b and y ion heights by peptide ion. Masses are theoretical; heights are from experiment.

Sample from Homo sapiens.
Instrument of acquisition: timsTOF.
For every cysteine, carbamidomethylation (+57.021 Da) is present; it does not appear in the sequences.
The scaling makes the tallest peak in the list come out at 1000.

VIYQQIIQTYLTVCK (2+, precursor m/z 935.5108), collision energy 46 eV
307.143,736 <y2>
376.223,736 <b3>
406.212,571 <y3>
504.282,736 <b4>
507.260,1000 <y4>
620.344,286 <y5>
632.340,791 <b5>
745.424,494 <b6>
783.407,374 <y6>
858.508,626 <b7>
884.455,220 <y7>
986.567,780 <b8>
1012.513,813 <y8>
1087.615,330 <b9>
1125.597,461 <y9>
1238.681,505 <y10>
1366.740,659 <y11>

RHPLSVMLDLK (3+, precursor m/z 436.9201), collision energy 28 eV
294.167,567 <b2>
345.706,1000 <b6²⁺>
375.224,300 <y3>
488.308,100 <y4>
504.304,557 <b4>
591.336,271 <b5>
619.348,129 <y5>
690.405,152 <b6>
718.417,148 <y6>
918.533,152 <y8>

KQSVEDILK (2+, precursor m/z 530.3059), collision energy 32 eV
373.281,422 <y3>
488.308,64 <y4>
572.304,254 <b5>
617.350,422 <y5>
687.331,289 <b6>
800.415,428 <b7>
803.451,804 <y7>
913.499,266 <b8>
931.509,1000 <y8>

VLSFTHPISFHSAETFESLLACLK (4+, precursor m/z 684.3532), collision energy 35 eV
420.228,737 <y3>
604.349,684 <y5>
712.870,926 <b13²⁺>
804.465,432 <y7>
965.970,790 <b17²⁺>
1025.519,1000 <y18²⁺>
1080.576,716 <y9>

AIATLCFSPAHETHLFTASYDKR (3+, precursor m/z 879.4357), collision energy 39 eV
303.214,809 <y2>
357.213,646 <b4>
470.297,864 <b5>
619.320,518 <y10²⁺>
734.365,800 <y12²⁺>
739.373,573 <y6>
768.867,754 <b14²⁺>
777.396,354 <b7>
886.939,655 <y15²⁺>
930.455,1000 <y16²⁺>
1003.990,991 <y17²⁺>
1084.005,773 <y18²⁺>
1100.573,318 <y9>
1140.547,754 <y19²⁺>
1191.071,736 <y20²⁺>
1226.589,200 <y21²⁺>

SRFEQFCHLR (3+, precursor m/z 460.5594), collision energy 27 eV
288.203,503 <y2>
324.659,503 <b5²⁺>
391.209,743 <b3>
425.262,682 <y3>
520.251,391 <b4>
585.293,609 <y4>
646.819,553 <y9²⁺>
648.310,1000 <b5>
732.361,302 <y5>
795.378,397 <b6>
860.420,218 <y6>
955.409,140 <b7>

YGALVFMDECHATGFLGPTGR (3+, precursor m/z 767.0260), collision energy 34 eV
292.129,1000 <b3>
405.213,356 <b4>
504.282,459 <b5>
600.346,336 <y6>
637.309,486 <y12²⁺>
782.391,568 <b7>
804.436,288 <y8>
824.864,137 <y15²⁺>
898.398,425 <y16²⁺>
905.484,384 <y9>
947.932,363 <y17²⁺>
1004.474,308 <y18²⁺>
1034.469,356 <b19²⁺>

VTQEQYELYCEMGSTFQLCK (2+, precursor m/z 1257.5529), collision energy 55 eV
307.143,324 <y2>
420.228,330 <y3>
458.225,368 <b4>
548.286,324 <y4>
586.283,1000 <b5>
749.346,483 <b6>
796.402,269 <y6>
878.389,390 <b7>
883.434,390 <y7>
940.456,450 <y8>
991.473,324 <b8>
1071.496,214 <y9>
1200.539,385 <y10>
1360.569,115 <y11>

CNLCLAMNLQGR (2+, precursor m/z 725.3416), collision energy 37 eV
275.081,795 <b2>
473.283,603 <y4>
661.280,1000 <b5>
718.366,241 <y6>
789.404,337 <y7>
863.357,614 <b7>
902.488,675 <y8>
1062.518,687 <y9>
1175.602,108 <y10>
1289.645,819 <y11>